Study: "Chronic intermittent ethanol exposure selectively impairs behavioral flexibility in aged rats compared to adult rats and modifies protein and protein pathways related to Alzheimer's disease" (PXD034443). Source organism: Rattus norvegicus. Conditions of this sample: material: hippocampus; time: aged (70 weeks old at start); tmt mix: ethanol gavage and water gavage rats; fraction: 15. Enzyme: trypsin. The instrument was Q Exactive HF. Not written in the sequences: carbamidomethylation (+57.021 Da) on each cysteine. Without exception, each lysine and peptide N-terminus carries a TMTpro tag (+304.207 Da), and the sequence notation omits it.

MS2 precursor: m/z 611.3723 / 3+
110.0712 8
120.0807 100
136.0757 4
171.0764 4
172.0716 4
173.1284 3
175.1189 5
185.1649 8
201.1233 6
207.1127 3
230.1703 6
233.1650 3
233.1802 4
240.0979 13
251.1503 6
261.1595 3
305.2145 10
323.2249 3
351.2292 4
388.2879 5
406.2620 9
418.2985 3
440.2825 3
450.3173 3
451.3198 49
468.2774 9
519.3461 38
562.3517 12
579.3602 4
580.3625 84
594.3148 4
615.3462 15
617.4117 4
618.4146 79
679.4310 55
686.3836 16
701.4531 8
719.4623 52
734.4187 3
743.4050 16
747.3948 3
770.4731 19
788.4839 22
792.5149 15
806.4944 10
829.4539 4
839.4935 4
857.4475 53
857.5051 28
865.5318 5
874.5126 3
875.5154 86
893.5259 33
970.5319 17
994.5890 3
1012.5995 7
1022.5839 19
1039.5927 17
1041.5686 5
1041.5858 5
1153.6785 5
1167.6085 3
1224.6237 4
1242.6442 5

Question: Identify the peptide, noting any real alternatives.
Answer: TLVTSSFLVEK
Confidence: 99%
Could also be: none in contention

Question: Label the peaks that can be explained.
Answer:
120.0807,imm. F
173.1284,internal VT-28
201.1233,internal VT
233.1650,internal FL-28
261.1595,internal FL
305.2145,cleaved tag
406.2620,b1
451.3198,y1
519.3461,b2
562.3517,y2-18
580.3625,y2
618.4146,b3
679.4310,y3
701.4531,b4-18
719.4623,b4
788.4839,b5-18
792.5149,y4
806.4944,b5
865.5318,a6
875.5154,b6-18
893.5259,b6
1022.5839,b7-18
1153.6785,b8

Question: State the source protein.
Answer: Signal transducer and activator of transcription (Stat6, A0ABK0M257), residues 300 to 310 (not unique: other genes encoding it, 2).

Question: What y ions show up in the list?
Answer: y1, y2, y3 and y4.